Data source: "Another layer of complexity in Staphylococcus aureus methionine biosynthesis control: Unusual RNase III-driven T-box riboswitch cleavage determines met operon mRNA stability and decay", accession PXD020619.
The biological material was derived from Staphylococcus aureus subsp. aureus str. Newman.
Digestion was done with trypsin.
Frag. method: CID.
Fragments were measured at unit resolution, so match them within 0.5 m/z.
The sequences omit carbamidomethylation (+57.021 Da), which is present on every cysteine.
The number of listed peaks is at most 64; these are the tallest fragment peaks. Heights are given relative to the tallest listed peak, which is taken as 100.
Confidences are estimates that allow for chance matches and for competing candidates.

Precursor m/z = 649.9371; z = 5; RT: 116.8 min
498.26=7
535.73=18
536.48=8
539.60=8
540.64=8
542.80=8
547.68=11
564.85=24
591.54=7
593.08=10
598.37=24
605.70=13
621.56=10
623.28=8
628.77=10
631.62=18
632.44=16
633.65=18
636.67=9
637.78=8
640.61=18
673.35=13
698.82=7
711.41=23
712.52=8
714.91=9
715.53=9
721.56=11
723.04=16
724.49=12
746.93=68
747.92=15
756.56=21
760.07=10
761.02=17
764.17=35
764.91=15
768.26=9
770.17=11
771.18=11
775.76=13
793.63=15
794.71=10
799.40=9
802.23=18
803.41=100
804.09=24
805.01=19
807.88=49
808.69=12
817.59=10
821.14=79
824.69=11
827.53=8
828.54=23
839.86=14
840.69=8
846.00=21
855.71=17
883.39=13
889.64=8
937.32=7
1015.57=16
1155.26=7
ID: K(+8)LEHQDR(+10)IDIPELPEDAGSFLIIHQGEQ - strong
PTMs: a heavy SILAC label on K1 and a heavy SILAC label on R7
Calculated monoisotopic mass: 3244.6483 Da
Error: +0.2 ppm
Explained intensity: 30%
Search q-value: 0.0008
Precursor neutral mass: 3244.649 Da
Fragment ions:
y5	598.37
y6	711.41
y8	937.32
y9++	542.80
y15++	821.14
b12++	746.93
b13++	803.41
b20++	1155.26
b4-H2O	498.26
y6 M+1	712.52